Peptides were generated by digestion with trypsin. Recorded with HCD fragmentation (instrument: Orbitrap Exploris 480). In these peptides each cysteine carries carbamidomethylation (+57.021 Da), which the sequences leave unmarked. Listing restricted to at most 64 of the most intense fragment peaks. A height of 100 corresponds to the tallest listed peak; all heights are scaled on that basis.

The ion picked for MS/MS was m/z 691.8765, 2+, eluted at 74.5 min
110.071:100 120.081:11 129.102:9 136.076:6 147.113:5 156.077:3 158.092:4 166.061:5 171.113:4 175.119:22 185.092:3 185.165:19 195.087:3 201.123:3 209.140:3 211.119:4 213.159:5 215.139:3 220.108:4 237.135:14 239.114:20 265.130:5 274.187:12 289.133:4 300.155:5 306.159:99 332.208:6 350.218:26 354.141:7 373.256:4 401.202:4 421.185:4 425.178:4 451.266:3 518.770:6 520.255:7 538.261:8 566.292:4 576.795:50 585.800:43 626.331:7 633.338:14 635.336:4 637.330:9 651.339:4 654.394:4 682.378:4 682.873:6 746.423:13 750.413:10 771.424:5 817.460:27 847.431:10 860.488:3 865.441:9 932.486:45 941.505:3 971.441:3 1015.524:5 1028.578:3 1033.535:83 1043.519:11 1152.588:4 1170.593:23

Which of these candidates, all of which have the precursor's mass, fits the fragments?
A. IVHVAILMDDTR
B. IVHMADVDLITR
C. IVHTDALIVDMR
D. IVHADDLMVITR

C: IVHTDALIVDMR. Matches among the b and y ions: 7 for A, 7 for B, 18 for C and 7 for D.

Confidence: confident
Assignments:
mz,ion
175.119,y1
306.159,y2
421.185,y3
520.255,y4
633.338,y5
746.423,y6
817.460,y7
932.486,y8
1033.535,y9
1170.593,y10
585.800,y10(2+)
635.336,y11(2+)
213.159,b2
350.218,b3
451.266,b4
566.292,b5
637.330,b6
750.413,b7
158.092,y1-17
289.133,y2-17
1015.524,y9-18
1152.588,y10-18
576.795,y10-18(2+)
626.331,y11-18(2+)
332.208,b3-18
185.165,a2
682.873,precursor-18(2+)
209.140,internal-VH-28
211.119,internal-HT-28
237.135,internal-VH
239.114,internal-HT
300.155,internal-DAL
354.141,internal-HTD
401.202,internal-TDAL
425.178,internal-HTDA
110.071,imm(H)